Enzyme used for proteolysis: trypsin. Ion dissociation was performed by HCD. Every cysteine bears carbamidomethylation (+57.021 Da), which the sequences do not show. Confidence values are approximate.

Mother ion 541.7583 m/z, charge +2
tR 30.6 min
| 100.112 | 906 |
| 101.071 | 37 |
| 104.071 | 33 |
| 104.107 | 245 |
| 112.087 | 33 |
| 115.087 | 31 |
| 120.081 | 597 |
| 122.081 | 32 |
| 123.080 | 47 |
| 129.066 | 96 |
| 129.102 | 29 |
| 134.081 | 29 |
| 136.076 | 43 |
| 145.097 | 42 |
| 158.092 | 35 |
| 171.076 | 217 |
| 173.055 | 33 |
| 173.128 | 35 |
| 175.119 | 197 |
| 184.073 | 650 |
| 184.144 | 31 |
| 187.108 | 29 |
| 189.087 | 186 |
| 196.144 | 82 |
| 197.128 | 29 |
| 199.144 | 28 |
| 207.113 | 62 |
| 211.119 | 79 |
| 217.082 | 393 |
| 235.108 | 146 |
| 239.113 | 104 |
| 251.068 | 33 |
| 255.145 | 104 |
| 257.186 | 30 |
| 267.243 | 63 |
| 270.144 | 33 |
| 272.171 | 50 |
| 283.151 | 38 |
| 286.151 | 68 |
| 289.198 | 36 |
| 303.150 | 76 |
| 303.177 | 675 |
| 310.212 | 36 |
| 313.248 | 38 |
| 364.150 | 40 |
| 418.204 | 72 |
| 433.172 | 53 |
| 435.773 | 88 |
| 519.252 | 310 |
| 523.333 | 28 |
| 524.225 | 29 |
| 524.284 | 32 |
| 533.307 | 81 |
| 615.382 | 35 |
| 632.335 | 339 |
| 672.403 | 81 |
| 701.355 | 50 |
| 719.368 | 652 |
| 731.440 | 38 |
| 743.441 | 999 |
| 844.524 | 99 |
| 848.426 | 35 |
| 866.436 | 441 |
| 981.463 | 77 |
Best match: TDFSLTDQR
Posterior probability: 99%
Mods: none
Formula: C45H71N13O18
Theoretical neutral mass: 1081.5040 Da
Mass error: -1.8 ppm
Cleavages seen: 8 of 8
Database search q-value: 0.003
Source protein: Apolipoprotein B (APOB, A0A8V0XV56)
Neutral mass: 1081.502 Da
Order not fixed by the main ion series: none
Assignments: 101.071 Imm-Q; 112.087 Imm-R-NH3; 120.081 Imm-F; 158.092 y1-NH3; 175.119 y1; 189.087 a2; 207.113 FS-CO internal; 217.082 b2; 235.108 FS internal; 286.151 y2-NH3; 303.177 y2; 364.150 b3; 418.204 y3; 433.172 b4-H2O; 519.252 y4; 632.335 y5; 701.355 y6-H2O; 719.368 y6; 848.426 y7-H2O; 866.436 y7; 981.463 y8